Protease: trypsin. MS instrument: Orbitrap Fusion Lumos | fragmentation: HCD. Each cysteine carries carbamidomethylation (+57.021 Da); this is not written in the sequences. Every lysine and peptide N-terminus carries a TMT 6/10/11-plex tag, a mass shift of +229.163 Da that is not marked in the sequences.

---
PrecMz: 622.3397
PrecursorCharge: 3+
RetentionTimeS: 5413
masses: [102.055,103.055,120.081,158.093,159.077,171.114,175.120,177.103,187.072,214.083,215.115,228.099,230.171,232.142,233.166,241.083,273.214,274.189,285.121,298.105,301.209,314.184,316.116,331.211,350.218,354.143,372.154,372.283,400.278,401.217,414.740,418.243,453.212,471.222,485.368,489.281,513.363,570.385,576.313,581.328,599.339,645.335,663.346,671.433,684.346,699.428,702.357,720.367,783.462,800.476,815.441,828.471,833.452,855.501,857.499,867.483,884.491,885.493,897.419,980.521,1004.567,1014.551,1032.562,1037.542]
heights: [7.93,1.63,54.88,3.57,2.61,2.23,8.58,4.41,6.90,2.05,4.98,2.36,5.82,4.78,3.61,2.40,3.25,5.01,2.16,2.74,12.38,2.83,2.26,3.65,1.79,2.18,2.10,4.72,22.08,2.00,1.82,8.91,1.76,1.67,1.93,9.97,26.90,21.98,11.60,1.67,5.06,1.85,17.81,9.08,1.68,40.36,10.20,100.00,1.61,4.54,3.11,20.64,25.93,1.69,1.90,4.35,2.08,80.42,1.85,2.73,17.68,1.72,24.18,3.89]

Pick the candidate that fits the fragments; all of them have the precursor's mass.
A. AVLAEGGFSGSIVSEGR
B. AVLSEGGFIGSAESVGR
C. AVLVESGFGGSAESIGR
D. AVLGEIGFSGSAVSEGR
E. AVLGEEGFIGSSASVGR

E; AVLGEEGFIGSSASVGR. The b and y ions that match come to 5 for A, 7 for B, 5 for C, 7 for D and 19 for E.

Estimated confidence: almost certain, 99%
Peak annotations:
ion	m/z
y1	175.120
y2	232.142
y3	331.211
y4	418.243
y5	489.281
y6	576.313
y7	663.346
y8	720.367
y9	833.452
y10	980.521
y11	1037.542
b1	301.209
b2	400.278
b3	513.363
b4	570.385
b5	699.428
b6	828.471
b7	885.493
b8	1032.562
y1-NH3	158.093
y2-NH3	215.115
y3-NH3	314.184
y4-NH3	401.217
y7-H2O	645.335
y8-H2O	702.357
y9-H2O	815.441
b7-H2O	867.483
b8-H2O	1014.551
a1	273.214
a2	372.283
a3	485.368
a5	671.433
a6	800.476
a7	857.499
a8	1004.567
internal SA	159.077
internal LG	171.114
internal GE	187.072
internal GEE-H2O	298.105
internal GEE	316.116
imm. E	102.055
imm. F	120.081
tag ion	230.171